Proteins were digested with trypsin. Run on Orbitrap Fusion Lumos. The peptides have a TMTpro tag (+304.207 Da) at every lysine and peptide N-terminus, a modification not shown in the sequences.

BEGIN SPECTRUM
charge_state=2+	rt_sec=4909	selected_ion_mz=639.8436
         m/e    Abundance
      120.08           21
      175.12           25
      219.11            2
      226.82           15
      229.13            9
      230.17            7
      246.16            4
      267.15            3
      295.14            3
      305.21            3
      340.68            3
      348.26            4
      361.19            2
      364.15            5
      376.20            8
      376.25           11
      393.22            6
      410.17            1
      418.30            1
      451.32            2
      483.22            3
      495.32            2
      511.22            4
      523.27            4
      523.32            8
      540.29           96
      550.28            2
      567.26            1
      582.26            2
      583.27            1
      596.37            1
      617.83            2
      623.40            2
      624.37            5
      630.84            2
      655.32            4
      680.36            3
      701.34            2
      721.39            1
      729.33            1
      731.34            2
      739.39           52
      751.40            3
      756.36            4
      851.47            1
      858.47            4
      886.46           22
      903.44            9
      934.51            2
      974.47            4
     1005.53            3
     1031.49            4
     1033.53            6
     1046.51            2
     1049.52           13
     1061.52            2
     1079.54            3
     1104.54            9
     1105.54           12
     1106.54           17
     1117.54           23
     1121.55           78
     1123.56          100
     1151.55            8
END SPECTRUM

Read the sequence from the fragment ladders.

The neutral mass of the precursor (m/z 639.8436, 2+) is 1277.673 Da.

y-ion ladder, read starting at the C-terminus, from H2O plus a proton (19.018):
y1 175.12: +156.10 = R
y2 246.16: +71.04 = A
y3 393.22: +147.06 = F
y4 540.29: +147.07 = F
y5 655.32: +115.03 = D
y6 756.36: +101.04 = T
y7 903.44: +147.08 = F
Gap from the last y ion to MH+: 375.24 = A with the terminal +304.21

b series from the N-terminal end, starting value H+ (1.007):
b1 376.25: +375.24 = A with the terminal +304.21
b2 523.32: +147.07 = F
b3 624.37: +101.05 = T
b4 739.39: +115.02 = D
b5 886.46: +147.07 = F
b6 1033.53: +147.07 = F
From the last b ion to the whole peptide (MH+, less water): 227.14 = possibly A + R, or L/I + N, or Q + V (order not shown)

The peptide comes out as AFTDFFAR, calculated mass 1277.673 Da.

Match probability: 0.99
Peak annotations: 120.08 imm F, 175.12 y1, 219.11 internal FA, 229.13 y2-NH3, 246.16 y2, 267.15 internal FF-CO, 295.14 internal FF, 305.21 tag ion, 348.26 a1, 364.15 internal FTD, 376.20 y3-NH3, 376.25 b1, 393.22 y3, 410.17 internal DFF, 495.32 a2, 511.22 internal FTDF, 523.27 y4-NH3, 523.32 b2, 540.29 y4, 596.37 a3, 624.37 b3, 630.84 precursor-H2O++, 655.32 y5, 721.39 b4-H2O, 739.39 b4, 756.36 y6, 858.47 a5, 886.46 b5, 903.44 y7, 1005.53 a6, 1033.53 b6